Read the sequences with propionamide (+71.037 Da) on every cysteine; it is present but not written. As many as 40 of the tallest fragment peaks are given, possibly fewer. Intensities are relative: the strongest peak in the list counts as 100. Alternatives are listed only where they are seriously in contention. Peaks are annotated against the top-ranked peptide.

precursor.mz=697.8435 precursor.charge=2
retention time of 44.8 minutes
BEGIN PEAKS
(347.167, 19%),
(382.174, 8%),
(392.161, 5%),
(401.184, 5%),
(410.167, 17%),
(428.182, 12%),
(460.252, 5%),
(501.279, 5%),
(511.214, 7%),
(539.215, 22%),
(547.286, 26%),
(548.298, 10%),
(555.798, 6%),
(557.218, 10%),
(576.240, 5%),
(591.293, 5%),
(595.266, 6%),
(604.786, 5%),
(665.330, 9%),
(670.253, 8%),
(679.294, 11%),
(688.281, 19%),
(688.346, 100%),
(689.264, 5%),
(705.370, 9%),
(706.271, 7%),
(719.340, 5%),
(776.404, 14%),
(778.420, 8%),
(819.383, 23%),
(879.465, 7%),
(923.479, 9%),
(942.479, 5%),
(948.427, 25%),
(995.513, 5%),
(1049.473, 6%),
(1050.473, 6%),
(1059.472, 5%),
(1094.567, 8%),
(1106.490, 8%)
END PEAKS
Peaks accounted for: {"b4+": 401.184, "y7-NH3+": 688.346, "y7+": 705.370, "y8+": 776.404, "y9+": 923.479}
Call: GQQSAFAGATGPFR
Estimated probability: 90%
Theoretical neutral mass: 1393.6739 Da
Protein: E3 ubiquitin-protein ligase RNF34 (RNF34, Q969K3)
Position in protein: 27-40
Species: Homo sapiens
Probable co-eluting peptide: EGTGTEMPMIGDR (2+, m/z 697.31): y3+ 347.167, y4+ 460.252, y5+ 591.293, b7+ 706.271, y7+ 819.383, y8+ 948.427, y9+ 1049.473, y10+ 1106.490

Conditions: The sample was taken from Homo sapiens. The sample: material: cerebral cortex; clinical group: Alzheimer disease; extract: sarkosyl-insoluble fraction. Proteins were cut into peptides with trypsin. Mass spectrometer: timsTOF Pro.